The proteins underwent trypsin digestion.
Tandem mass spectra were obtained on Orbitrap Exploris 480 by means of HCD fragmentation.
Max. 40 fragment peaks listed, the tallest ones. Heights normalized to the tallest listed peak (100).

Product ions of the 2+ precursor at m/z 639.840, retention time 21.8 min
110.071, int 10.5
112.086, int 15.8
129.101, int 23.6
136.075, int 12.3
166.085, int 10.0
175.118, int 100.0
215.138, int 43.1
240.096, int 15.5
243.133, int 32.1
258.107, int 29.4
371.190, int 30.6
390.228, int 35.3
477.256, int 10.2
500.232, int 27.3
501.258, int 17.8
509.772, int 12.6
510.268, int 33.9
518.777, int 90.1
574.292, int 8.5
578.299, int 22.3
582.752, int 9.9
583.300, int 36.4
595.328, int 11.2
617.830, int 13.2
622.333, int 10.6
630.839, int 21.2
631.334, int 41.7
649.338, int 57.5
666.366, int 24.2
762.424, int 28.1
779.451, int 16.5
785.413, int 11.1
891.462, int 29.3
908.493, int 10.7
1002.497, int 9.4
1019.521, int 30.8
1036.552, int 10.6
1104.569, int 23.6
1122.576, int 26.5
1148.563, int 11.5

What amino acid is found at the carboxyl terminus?
R, arginine.

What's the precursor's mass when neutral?
(m/z − 1.00728) × 2 = 1277.665 Da.

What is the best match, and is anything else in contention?
LEQEIATYRR, probability 99%

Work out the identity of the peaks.
112.09: imm. R-NH3
136.08: imm. Y
175.12: y1
215.14: a2
240.10: internal EQ-H2O
243.13: b2
258.11: internal EQ
371.19: b3
390.23: y6^2
477.26: y3-NH3
500.23: b4
509.77: y8-H2O^2
510.27: y8-NH3^2
518.78: y8^2
574.29: y9-H2O^2
578.30: y4-NH3
583.30: y9^2
595.33: y4
630.84: prec-H2O^2
631.33: prec-NH3^2
649.34: y5-NH3
666.37: y5
762.42: y6-NH3
779.45: y6
891.46: y7-NH3
908.49: y7
1019.52: y8-NH3
1036.55: y8
1104.57: b9
1148.56: y9-NH3